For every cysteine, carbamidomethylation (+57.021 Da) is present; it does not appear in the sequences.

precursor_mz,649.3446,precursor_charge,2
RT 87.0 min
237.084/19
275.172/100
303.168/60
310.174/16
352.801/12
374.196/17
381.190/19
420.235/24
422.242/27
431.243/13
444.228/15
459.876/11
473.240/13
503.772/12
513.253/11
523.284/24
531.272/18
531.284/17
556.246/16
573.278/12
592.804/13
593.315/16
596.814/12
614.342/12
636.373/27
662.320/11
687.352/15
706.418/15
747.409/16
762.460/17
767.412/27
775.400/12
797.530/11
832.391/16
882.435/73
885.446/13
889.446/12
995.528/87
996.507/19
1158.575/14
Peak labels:
ion	m/z
y2	310.174
y4	523.284
y5	636.373
y6	767.412
y7	882.435
y8	995.528
y9	1158.575
b2	303.168
b4	531.284
b5	662.320
b6	775.400
b7	889.446
a2	275.172
a6	747.409
int LDML	473.240
Top candidate: [Delta:H(2)C(2)]-IYLDMLNVYK (high)
Modified residues: an acetaldehyde adduct on the N-terminus; Matched intensity: 57%; Backbone bonds with an ion: 8 of 9; From protein: Exportin-1 (XPO1, O14980)

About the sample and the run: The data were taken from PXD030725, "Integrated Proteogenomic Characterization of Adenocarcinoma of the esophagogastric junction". Species of origin: Homo sapiens. Proteolysis: trypsin. Acquisition instrument: autoflex.